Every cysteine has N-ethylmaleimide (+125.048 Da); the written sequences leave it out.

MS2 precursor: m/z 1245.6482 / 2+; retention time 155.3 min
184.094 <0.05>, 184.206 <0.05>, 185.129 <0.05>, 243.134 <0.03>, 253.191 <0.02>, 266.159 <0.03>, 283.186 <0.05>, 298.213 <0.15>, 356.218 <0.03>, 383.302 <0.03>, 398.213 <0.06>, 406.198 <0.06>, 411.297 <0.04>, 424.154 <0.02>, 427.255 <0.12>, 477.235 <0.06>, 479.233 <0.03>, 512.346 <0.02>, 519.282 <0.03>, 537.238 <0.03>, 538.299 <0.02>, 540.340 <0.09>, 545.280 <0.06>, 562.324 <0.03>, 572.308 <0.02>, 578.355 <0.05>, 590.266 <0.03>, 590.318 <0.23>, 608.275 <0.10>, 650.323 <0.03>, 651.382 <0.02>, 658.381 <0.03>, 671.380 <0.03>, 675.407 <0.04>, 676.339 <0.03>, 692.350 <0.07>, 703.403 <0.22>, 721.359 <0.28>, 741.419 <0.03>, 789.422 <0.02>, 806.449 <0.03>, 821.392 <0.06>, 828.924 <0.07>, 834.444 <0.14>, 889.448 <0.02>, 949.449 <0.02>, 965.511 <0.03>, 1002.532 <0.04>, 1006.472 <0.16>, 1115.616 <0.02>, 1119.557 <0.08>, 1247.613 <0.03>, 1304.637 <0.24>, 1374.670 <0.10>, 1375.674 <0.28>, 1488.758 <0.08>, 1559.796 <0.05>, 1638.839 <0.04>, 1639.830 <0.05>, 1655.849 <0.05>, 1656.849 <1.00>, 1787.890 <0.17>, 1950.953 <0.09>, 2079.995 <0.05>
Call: LAIIEYMPALAGQLGQEFFDQK[+8.0142] - near certain, 99%
Theoretical neutral mass: 2489.2756 Da | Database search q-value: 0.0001
What each peak is: 283.186 y2, 398.213 y3, 545.280 y4, 692.350 y5, 821.392 y6, 949.449 y7, 1006.472 y8, 1119.557 y9, 1247.613 y10, 1304.637 y11, 1375.674 y12, 1488.758 y13, 1559.796 y14, 1656.849 y15, 828.924 y15^2, 1787.890 y16, 1950.953 y17, 2079.995 y18, 185.129 b2, 298.213 b3, 411.297 b4, 540.340 b5, 703.403 b6, 834.444 b7, 1002.532 b9, 1115.616 b10, 266.159 y2-NH3, 1638.839 y15-H2O, 1639.830 y15-NH3, 383.302 a4, 512.346 a5, 675.407 a6, 806.449 a7, 243.134 int. IE, 356.218 int. IIE, 406.198 int. IEY, 424.154 int. EYM, 427.255 int. AIIE, 519.282 int. IIEY, 537.238 int. IEYM, 538.299 int. PALAGQ

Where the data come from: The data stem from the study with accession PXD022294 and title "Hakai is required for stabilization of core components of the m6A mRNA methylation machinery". Taxonomy: Drosophila melanogaster. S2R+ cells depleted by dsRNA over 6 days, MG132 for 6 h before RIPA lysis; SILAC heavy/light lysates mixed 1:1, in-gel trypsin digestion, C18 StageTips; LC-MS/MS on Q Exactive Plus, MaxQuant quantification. Experimental condition: strain: S2R+; material: cells; silac mix: Hakai knockdown (heavy) vs lacZ control knockdown (light), forward. Enzyme: trypsin. For these measurements the instrument was Q Exactive Plus and fragmentation was done by HCD.